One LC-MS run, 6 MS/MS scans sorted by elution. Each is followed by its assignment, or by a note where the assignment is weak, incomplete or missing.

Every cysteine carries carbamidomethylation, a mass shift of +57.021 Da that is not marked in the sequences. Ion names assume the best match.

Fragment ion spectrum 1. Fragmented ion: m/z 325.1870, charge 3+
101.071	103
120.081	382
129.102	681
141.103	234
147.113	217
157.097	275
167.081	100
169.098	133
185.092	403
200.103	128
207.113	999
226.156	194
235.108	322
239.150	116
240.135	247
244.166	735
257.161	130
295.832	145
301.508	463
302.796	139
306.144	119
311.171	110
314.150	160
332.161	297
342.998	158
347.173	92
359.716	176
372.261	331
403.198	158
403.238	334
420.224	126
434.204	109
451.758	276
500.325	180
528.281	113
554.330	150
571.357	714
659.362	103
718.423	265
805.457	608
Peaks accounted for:
mz,ion
147.113,y(1) +K
244.166,y(2) +P
372.261,y(3) +K
500.325,y(4) +Q
571.357,y(5) +A
718.423,y(6) +F
359.716,y(6)^2+
805.457,y(7) +S
451.758,y(8)^2+ +P
301.508,y(8)^3+
169.098,b(2) +AP
403.198,b(4) +SF
129.102,y(1)-H2O
226.156,y(2)-H2O
554.330,y(5)-NH3
141.103,a(2)
157.097,internal PS-CO
167.081,internal PS-H2O
185.092,internal PS
200.103,internal AQ
207.113,internal SF-CO
235.108,internal SF
257.161,internal QK
306.144,internal SFA
314.150,internal PSF-H2O
332.161,internal PSF
347.173,internal FAQ
434.204,internal SFAQ
101.071,imm Q
120.081,imm F
Best hit: APSFAQKPK, probability 0.99
Calculated monoisotopic mass: 972.5393 Da
Intensity explained: 85%
Protein match: Cyclin-G-associated kinase (GAK, O14976)

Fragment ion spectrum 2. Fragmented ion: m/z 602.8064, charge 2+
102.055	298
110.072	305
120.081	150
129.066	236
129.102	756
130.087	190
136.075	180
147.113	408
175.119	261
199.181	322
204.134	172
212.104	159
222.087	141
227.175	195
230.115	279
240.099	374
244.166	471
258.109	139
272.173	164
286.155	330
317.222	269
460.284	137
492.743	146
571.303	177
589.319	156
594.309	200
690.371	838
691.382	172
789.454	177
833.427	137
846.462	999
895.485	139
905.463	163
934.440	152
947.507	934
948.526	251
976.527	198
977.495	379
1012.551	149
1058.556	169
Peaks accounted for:
mz,ion
147.113,y(1) +K
460.284,y(4) +EAL
589.319,y(5) +E
690.371,y(6) +T
846.462,y(8) +GV
947.507,y(9) +T
258.109,b(2) +(ac)-NT
129.102,y(1)-H2O
130.087,y(1)-NH3
571.303,y(5)-H2O
286.155,y(5)-H2O^2+
240.099,b(2)-H2O
129.066,a(1)
230.115,a(2)
102.055,imm E
Best hit: (ac)-NTTGVTEEALK, probability 0.99
Calculated monoisotopic mass: 1203.5983 Da
Intensity explained: 54%
Protein match: Spectrin alpha chain, non-erythrocytic 1 (SPTAN1, Q13813)

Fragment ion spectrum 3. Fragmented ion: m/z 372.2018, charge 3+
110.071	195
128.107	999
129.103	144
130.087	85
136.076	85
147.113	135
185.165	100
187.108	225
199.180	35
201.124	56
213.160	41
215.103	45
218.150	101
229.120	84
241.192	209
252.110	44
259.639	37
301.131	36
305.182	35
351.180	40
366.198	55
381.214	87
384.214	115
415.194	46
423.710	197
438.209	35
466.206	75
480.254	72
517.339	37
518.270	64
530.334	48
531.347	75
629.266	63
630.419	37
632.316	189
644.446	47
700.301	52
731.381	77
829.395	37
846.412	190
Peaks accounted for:
mz,ion
147.113,y(1) +K
218.150,y(2) +A
381.214,y(3) +Y
518.270,y(4) +H
259.639,y(4)^2+
632.316,y(5) +N
731.381,y(6) +V
366.198,y(6)^2+
846.412,y(7) +D
423.710,y(7)^2+
480.254,y(8)^2+ +I
384.214,b(3) +(ac)-LID
129.103,y(1)-H2O
130.087,y(1)-NH3
201.124,y(2)-NH3
415.194,y(7)-NH3^2+
128.107,a(1)
241.192,a(2)
187.108,internal DV-CO
215.103,internal DV
229.120,internal ID
252.110,internal NH
301.131,internal HY
351.180,internal VNH
466.206,internal DVNH
110.071,imm H
136.076,imm Y
Best hit: (ac)-LIDVNHYAK, probability 0.99
Calculated monoisotopic mass: 1113.5819 Da
Intensity explained: 85%
Protein match: Spectrin alpha chain, non-erythrocytic 1 (SPTAN1, Q13813)

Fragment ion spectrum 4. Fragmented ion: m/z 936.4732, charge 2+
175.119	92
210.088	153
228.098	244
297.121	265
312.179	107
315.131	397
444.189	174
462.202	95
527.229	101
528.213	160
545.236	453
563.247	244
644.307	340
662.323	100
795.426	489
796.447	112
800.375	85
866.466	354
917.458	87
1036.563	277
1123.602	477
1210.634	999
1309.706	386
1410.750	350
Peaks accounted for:
mz,ion
175.119,y(1) +R
312.179,y(2) +H
795.426,y(6)
866.466,y(7) +A
1036.563,y(9) +VA
1123.602,y(10) +S
1210.634,y(11) +S
1309.706,y(12) +V
1410.750,y(13) +T
228.098,b(2) +(ac)-AN
315.131,b(3) +S
462.202,b(4) +F
563.247,b(5) +T
210.088,b(2)-H2O
297.121,b(3)-H2O
444.189,b(4)-H2O
545.236,b(5)-H2O
644.307,b(6)-H2O
Best hit: (ac)-ANSFTVSSVAAPSWLHR, probability 0.99
Calculated monoisotopic mass: 1870.9326 Da
Intensity explained: 90%
Protein match: Vigilin (HDLBP, Q00341)

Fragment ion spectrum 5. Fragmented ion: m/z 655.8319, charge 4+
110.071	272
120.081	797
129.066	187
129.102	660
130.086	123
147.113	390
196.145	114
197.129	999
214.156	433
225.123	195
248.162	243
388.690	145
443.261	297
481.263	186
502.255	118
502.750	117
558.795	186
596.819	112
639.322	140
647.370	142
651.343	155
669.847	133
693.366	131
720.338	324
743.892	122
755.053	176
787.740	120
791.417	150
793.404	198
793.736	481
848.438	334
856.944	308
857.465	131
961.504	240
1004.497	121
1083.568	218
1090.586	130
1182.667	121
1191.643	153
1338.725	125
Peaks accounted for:
mz,ion
147.113,y(1) +K
248.162,y(2) +T
720.338,y(6)
848.438,y(7) +K
961.504,y(8) +L
481.263,y(8)^2+
669.847,y(11)^2+ +FTE
856.944,y(14)^2+ +NLF
693.366,y(17)^3+ +N(deam)HI
793.736,y(20)^3+ +DSV
129.102,y(1)-H2O
130.086,y(1)-NH3
791.417,y(13)-NH3^2+
225.123,b(2)-NH3
1004.497,b(9)-H2O
502.750,b(9)-H2O^2+
214.156,a(2)
651.343,p-H2O^4+
110.071,imm H
120.081,imm F
Best hit: QIDSVN(deam)HINLFFTELKEEDVTK, probability 0.55 / Q(deam)IDSVNHINLFFTELKEEDVTK, probability 0.25 / QIDSVNHIN(deam)LFFTELKEEDVTK, probability 0.05 / QIDSVNHINLFFTELKEEDVTK as its M+1 isotope, probability 0.05
Protein match: Elongator complex protein 1 (ELP1, O95163)

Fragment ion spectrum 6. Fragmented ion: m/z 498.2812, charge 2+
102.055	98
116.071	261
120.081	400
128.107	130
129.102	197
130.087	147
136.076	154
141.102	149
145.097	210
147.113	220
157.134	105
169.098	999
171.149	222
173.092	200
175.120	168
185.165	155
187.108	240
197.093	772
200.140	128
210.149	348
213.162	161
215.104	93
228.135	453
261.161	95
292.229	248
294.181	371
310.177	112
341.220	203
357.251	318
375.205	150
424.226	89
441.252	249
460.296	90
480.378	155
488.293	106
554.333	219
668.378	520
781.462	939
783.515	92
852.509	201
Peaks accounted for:
mz,ion
147.113,y(1) +K
294.181,y(2) +F
441.252,y(3) +F
554.333,y(4) +L
668.378,y(5) +N
781.462,y(6) +L
852.509,y(7) +A
215.104,b(2) +(ac)-TA
129.102,y(1)-H2O
130.087,y(1)-NH3
197.093,b(2)-H2O
310.177,b(3)-H2O
424.226,b(4)-H2O
116.071,a(1)
187.108,a(2)
200.140,internal LN-CO
228.135,internal LN
261.161,internal LF
341.220,internal LNL
375.205,internal NLF
120.081,imm F
Best hit: (ac)-TALNLFFK, probability 0.99
Calculated monoisotopic mass: 994.5488 Da
Intensity explained: 60%
Protein match: Coatomer subunit alpha (COPA, P53621)

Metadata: Taxonomy: Homo sapiens. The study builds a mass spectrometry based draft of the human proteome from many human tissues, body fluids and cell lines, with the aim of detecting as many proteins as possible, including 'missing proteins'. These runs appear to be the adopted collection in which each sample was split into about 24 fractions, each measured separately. Peptides were generated by digestion with trypsin. The technique used to fragment the peptides was HCD.